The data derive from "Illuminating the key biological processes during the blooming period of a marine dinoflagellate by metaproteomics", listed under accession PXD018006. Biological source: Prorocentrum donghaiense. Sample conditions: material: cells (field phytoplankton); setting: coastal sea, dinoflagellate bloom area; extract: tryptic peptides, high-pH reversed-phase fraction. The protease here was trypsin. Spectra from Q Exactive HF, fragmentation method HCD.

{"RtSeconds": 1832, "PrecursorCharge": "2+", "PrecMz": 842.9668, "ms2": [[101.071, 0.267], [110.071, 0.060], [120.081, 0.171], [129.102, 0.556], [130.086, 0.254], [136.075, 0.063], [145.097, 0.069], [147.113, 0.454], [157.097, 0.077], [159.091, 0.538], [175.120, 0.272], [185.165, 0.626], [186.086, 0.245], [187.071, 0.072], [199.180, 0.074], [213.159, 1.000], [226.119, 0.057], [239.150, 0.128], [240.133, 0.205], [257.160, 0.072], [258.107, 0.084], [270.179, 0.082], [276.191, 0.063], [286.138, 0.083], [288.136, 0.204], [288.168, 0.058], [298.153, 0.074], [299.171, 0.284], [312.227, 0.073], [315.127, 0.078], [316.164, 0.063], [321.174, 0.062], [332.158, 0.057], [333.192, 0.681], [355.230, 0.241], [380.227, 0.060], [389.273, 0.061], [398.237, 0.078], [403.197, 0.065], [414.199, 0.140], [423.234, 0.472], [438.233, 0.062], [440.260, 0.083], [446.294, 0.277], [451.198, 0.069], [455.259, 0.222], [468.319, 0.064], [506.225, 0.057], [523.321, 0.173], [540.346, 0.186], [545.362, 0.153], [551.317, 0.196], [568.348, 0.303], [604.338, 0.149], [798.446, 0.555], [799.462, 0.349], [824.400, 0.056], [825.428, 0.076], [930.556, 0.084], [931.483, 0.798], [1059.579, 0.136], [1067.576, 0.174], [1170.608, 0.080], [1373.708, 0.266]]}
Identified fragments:
101.071  imm. Q
129.102  y_1-H2O
130.086  y_1-NH3
147.113  y_1
159.091  imm. W
185.165  a_2
213.159  b_2
270.179  int. LVG
286.138  int. VGE
312.227  b_3
315.127  int. GEQ
316.164  y_2-NH3
333.192  y_2
414.199  int. VGEQ
455.259  int. QKPT
604.338  y_5
931.483  y_8
1059.579  y_9
1170.608  y_10-NH3
1373.708  y_12
Suggested sequence: VLVGEQKPTEGTIWK
How sure: 99%
Theoretical neutral mass: 1683.9196 Da
Bond coverage: 7 of 14
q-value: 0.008
Precursor neutral mass: 1683.919 Da
Order not fixed by the main ion series: V1-L2, G4-Q6, P8-E10, G11-I13